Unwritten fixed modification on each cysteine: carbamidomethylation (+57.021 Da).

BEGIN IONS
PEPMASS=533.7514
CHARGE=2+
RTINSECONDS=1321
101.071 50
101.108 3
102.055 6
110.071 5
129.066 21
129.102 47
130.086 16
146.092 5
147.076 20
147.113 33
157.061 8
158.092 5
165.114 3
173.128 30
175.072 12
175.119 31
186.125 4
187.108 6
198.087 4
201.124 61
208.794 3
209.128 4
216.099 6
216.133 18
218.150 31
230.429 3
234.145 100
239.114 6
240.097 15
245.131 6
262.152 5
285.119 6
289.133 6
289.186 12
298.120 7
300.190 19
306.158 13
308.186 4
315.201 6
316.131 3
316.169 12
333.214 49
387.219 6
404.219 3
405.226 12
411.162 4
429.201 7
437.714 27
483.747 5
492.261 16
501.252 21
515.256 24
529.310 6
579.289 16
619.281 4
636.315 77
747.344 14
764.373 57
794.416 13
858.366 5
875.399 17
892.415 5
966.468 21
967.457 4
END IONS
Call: SSQQGSSVMR - 0.99
Molecular formula: C40H71N15O17S
Bond coverage: 8 of 9
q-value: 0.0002
From protein: Unconventional myosin-VIIb (MYO7B, Q6PIF6)
Taxon: Homo sapiens
Observed mass: 1065.488 Da
Order not fixed by the main ion series: none
Peak labels: immonium Q at 101.071, a2 at 147.076, b2-18 at 157.061, y1-17 at 158.092, b2 at 175.072, y1 at 175.119, b3-18 at 285.119, y2-17 at 289.133, y2 at 306.158, y3-18 at 387.219, y3 at 405.226, y8-18(2+) at 437.714, y4 at 492.261, y5 at 579.289, y6-17 at 619.281, y6 at 636.315, y7-17 at 747.344, y7 at 764.373, y8-17 at 875.399

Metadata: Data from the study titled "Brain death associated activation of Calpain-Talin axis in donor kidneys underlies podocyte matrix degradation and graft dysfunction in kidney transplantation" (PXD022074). The biological material was derived from Homo sapiens. Sample details: run type: fraction series; material: kidney cortex biopsy, pooled; fraction: gel slice 05. The proteins had been digested by trypsin. The peptides were measured on Q Exactive HF.